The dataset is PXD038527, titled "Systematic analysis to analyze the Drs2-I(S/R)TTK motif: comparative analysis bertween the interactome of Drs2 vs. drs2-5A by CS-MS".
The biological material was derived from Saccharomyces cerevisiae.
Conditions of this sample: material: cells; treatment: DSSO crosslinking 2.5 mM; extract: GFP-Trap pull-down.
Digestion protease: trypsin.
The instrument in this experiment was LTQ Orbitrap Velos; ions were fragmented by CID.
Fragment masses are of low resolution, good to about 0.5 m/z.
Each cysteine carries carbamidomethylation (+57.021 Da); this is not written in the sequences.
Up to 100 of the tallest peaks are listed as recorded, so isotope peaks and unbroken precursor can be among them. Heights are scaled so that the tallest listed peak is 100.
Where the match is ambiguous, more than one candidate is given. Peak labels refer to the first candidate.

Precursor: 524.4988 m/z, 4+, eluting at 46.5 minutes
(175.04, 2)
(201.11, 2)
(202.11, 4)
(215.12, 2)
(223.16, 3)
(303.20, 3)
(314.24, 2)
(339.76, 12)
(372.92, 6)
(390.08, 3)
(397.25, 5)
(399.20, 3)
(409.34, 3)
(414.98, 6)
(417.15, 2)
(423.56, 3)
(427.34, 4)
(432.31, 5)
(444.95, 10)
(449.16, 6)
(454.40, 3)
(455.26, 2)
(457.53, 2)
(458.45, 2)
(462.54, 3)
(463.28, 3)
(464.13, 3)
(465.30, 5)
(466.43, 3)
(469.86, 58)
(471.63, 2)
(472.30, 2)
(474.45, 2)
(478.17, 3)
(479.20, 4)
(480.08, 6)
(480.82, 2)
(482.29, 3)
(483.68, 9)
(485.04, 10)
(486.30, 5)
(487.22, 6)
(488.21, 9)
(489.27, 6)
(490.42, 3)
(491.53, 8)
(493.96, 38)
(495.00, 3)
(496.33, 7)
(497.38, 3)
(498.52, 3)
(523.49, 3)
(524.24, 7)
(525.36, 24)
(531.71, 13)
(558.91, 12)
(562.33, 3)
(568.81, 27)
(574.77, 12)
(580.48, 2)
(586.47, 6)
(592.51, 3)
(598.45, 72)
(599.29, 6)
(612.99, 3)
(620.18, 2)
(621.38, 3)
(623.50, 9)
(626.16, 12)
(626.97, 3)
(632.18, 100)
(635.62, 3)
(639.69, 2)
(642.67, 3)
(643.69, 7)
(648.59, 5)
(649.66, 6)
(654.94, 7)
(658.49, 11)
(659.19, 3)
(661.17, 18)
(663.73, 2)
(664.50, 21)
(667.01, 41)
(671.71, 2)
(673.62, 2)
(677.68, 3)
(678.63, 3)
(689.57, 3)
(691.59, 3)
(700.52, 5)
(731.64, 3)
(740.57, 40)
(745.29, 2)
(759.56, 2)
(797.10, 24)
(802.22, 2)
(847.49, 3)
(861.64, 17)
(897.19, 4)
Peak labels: 175.04 y1; 432.31 y3; 339.76 y5^2+; 558.91 y9^2+; 623.50 y10^2+; 667.01 y11^2+; 444.95 y11^3+; 740.57 y12^2+; 493.96 y12^3+; 797.10 y13^2+; 531.71 y13^3+; 861.64 y14^2+; 574.77 y14^3+; 598.45 y15^3+; 632.18 y16^3+; 202.11 b2; 661.17 y17^3+ or y5-NH3
Sequence: NSTAEIFSEAHDDFVEKR
Probability: 99%
Modifications: none | Elemental formula: C90H135N25O33 | Theoretical neutral mass: 2093.9654 Da | Precursor error: +0.3 ppm | Protein: Phospholipid-transporting ATPase DRS2 (DRS2, P39524) | Residues: 281-298 | Organism: Saccharomyces cerevisiae | Measured neutral mass: 2093.966 Da | Residues whose order the peaks leave open: N1-S2, A10-D13, F14-V15, E16-K17